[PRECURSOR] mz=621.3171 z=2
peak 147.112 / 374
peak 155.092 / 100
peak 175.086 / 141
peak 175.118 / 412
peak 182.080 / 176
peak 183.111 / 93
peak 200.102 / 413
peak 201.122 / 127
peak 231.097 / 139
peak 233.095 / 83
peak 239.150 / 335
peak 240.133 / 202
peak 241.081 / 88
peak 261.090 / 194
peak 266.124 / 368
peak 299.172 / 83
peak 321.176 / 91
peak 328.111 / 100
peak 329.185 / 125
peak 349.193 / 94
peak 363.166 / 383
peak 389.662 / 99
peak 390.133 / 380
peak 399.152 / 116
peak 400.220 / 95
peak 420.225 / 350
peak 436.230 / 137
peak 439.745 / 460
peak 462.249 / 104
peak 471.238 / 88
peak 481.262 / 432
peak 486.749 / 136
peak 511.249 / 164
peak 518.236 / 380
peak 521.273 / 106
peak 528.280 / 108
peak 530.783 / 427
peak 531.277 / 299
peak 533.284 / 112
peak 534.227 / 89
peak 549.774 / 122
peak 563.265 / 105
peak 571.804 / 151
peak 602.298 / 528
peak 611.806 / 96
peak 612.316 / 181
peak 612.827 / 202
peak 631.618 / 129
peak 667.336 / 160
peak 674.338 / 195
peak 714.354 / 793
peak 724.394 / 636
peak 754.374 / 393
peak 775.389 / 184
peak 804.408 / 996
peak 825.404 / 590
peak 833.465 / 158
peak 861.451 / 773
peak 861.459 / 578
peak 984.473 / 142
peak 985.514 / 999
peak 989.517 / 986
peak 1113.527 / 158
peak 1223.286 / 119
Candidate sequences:
* KAEAQPVHQAY (firm)
PTMs: none
Molecular formula: C55H84N16O17
Observed mass: 1240.620 Da
Assigned peaks:
989.517,b9
714.354,y6
724.394,b7
825.404,y7-NH3
861.459,b8
530.783,b10++
363.166,y3-H2O
518.236,y4
612.316,prec-H2O++
182.080,y1
511.249,b5-NH3
833.465,a8
1113.527,y10
436.230,VHQA internal
486.749,b9-NH3++
329.185,b3
533.284,PVHQA internal
528.280,b5
462.249,QPVH internal
400.220,b4
183.111,b2-NH3

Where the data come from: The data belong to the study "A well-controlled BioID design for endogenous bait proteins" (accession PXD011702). The sample derives from Homo sapiens. Protease used: trypsin. MS instrument: Q Exactive. Fragment m/z values are singly charged equivalents where a charge could be assigned, and as recorded otherwise.